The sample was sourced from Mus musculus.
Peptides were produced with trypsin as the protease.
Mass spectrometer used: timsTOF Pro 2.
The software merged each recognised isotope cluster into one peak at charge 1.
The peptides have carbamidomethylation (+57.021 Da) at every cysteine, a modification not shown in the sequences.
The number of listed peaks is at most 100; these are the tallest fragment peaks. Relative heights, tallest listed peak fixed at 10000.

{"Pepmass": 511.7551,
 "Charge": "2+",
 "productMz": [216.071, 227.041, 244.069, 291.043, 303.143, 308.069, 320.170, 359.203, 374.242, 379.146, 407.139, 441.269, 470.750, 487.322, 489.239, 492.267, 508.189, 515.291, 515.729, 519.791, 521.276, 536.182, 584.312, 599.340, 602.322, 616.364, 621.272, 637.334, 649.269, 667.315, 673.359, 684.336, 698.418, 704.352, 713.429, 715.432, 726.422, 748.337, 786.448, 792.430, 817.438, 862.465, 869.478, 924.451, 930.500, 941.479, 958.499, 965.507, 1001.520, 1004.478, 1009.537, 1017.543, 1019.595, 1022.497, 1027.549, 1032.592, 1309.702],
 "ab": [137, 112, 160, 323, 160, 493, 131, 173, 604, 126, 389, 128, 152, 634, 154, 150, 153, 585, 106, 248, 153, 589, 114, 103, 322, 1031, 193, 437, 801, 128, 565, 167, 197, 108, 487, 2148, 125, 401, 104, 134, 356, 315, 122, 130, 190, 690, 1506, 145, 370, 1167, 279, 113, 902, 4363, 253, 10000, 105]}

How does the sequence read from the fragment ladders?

Precursor m/z 511.7551, charge 2+, neutral mass 1021.496 Da.

y series, C-terminal end first, starting from the mass of water plus a proton (19.018):
y 374.242: +355.224 = residues not identified by this step
y 487.322: +113.080 = L/I
y 616.364: +129.042 = E
y 715.432: +99.068 = V
y 862.465: +147.033 = M(+15.99)
From the final y ion to the whole peptide (MH+): 160.04 = C(+57.02)

b ions: N-terminus first, starting mass one proton (1.007):
b2 308.069: +307.062 = a gap that fits C(+57.02) + M(+15.99) (order open)
b3 407.139: +99.070 = V
b4 536.182: +129.043 = E
b5 649.269: +113.087 = L/I
b6 748.337: +99.068 = V
Last b ion to MH+ minus water: 256.16 = a gap that fits K + Q (order open)

Combined: CM[Oxidation]VELV(256.16 Da). These steps give only the mass of each gap. Any L could be I.

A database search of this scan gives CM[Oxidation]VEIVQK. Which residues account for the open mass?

The gap of 256.16 is QK, calculated 256.154.
Total: 1021.494 Da calculated, 1021.496 Da from the precursor.

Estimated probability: 99%
Annotated peaks:
374.242,y3
487.322,y4
616.364,y5
715.432,y6
862.465,y7
308.069,b2
407.139,b3
536.182,b4
649.269,b5
748.337,b6
599.340,y5-NH3
684.336,b6-CH4SO
379.146,a3
508.189,a4
621.272,a5
1022.497,precursor
441.269,int VEIV
489.239,int M[Oxidation]VEI